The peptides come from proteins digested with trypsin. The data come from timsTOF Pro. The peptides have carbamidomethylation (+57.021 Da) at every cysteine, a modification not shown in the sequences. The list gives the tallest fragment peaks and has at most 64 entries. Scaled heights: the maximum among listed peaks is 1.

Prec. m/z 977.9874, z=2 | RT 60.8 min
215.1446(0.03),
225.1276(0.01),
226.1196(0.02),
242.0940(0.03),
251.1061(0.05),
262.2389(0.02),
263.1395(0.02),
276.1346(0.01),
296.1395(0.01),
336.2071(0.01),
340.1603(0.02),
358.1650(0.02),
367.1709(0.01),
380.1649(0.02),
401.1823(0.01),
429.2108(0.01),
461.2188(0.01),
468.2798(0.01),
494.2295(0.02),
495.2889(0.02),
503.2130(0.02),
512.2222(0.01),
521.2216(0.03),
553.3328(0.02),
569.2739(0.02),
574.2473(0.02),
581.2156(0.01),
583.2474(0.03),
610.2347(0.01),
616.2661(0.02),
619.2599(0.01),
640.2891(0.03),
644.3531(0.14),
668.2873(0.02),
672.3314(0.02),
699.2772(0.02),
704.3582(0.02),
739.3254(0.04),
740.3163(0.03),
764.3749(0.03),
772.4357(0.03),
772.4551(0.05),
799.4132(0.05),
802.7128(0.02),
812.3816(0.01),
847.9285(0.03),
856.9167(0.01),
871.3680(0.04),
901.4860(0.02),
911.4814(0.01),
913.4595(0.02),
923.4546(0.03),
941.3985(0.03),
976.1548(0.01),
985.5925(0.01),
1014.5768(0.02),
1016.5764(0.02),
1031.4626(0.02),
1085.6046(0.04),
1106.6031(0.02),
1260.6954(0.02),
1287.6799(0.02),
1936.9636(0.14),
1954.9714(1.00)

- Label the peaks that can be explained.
  * 263.1395 = y2
* 644.3531 = y5
* 772.4551 = y6
* 901.4860 = y7
* 1014.5768 = y8
* 1085.6046 = y9
* 1287.6799 = y11
* 799.4132 = y13^2
* 856.9167 = y14^2
* 913.4595 = y15^2
* 358.1650 = b3
* 521.2216 = b4
* 668.2873 = b5
* 739.3254 = b6
* 941.3985 = b8
* 847.9285 = y14-H2O^2
* 225.1276 = b2-H2O
* 503.2130 = b4-H2O
* 1954.9714 = precursor
* 468.2798 = internal-LEKP

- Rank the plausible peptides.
  1. ELDYFAMALEKPQRPF (almost certain, 99%)

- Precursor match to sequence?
  m/z calculated: 977.9902. Resulting error: -2.9 ppm.

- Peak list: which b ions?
  b3, b4, b5, b6 and b8.

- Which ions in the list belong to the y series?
  y2, y5, y6, y7, y8, y9, y11, y13, y14 and y15.

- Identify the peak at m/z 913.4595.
  Ion y15^2 is the peak at m/z 913.4595: the last 15 residues (LDYFAMALEKPQRPF), charge 2+.